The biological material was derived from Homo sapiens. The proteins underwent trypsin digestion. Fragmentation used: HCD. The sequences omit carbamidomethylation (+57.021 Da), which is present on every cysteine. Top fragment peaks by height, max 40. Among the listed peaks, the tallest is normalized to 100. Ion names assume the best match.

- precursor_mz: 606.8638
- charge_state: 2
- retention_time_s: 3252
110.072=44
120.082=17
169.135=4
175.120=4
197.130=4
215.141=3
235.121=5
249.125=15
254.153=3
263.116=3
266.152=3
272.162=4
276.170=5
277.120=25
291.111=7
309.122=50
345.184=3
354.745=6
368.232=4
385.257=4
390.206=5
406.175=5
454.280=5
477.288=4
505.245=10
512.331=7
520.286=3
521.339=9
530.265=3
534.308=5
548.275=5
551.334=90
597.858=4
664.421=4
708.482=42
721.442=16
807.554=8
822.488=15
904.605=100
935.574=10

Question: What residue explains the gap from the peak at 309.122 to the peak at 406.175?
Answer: Gap 97.053: proline (P), residue mass 97.053.

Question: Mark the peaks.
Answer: 175.120 = y1 +R | 385.257 = y3 +PI | 708.482 = y6 +PLL | 354.745 = y6^2 | 807.554 = y7 +V | 904.605 = y8 +P | 521.339 = y9^2 +H | 309.122 = b2 +(ac)-EH | 406.175 = b3 +P | 505.245 = b4 +V | 368.232 = y3-NH3 | 291.111 = b2-H2O | 597.858 = precursor-H2O^2 | 169.135 = int(PV-CO) | 197.130 = int(PV) | 235.121 = int(HP) | 110.072 = imm. H

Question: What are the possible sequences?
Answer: (ac)-EHPVPLLPIR
Chance of being right: 99%

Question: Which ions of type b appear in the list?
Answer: b2, b3 and b4.

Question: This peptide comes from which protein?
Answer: Hematopoietic lineage cell-specific protein (HCLS1, P14317), residues 322 to 331.

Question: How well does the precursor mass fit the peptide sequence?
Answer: +8.6 ppm, based on a calculated m/z of 606.8586.